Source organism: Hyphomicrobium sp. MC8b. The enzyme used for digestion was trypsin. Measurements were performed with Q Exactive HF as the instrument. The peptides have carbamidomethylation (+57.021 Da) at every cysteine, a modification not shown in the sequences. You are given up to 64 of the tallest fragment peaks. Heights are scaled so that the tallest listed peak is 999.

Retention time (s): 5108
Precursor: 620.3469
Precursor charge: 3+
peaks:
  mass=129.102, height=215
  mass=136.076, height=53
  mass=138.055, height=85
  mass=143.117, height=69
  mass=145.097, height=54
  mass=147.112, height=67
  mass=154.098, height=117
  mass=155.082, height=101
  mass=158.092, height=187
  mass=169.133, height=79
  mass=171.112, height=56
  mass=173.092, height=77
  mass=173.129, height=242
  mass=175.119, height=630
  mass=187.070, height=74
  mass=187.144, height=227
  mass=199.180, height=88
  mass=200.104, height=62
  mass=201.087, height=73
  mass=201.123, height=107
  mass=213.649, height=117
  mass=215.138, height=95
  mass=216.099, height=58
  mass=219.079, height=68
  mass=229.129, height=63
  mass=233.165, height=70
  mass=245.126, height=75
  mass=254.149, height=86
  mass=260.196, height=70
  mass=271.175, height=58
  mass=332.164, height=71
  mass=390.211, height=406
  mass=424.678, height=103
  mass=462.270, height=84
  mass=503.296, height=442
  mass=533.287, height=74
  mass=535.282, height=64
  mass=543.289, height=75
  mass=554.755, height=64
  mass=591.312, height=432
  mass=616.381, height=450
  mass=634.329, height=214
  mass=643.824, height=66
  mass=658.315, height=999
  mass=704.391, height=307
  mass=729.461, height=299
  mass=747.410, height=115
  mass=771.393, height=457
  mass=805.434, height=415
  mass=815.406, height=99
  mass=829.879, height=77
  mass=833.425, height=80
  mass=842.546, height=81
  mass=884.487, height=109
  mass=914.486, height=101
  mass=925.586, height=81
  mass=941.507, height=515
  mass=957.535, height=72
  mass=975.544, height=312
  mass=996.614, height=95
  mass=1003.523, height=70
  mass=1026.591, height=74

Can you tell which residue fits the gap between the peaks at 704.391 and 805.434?
The residue mass of threonine (T) is 101.048, which matches the gap of 101.043.

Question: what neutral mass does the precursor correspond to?
Subtract 1.00728 from the m/z and multiply the result by 3: 1858.019 Da.

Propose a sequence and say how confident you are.
RSDIADLLGLTIETVSR
Conf.: 99%

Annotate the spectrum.
  658.315 b6
  175.119 y1
  941.507 b9
  771.393 b7
  591.312 y5
  805.434 y7
  975.544 y9
  704.391 y6
  173.129 internal TV-CO
  187.144 internal LT-CO
  158.092 y1-NH3
  884.487 b8
  201.123 internal TV
  215.138 internal LT
  462.270 y4
  245.126 y2-NH3
  543.289 b5
  187.070 internal AD
  957.535 y9-H2O
  143.117 internal LG-CO
  171.112 internal LG

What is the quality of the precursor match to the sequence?
Theoretical m/z 620.3459; mass error +1.5 ppm.

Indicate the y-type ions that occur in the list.
y1, y4, y5, y6, y7 and y9.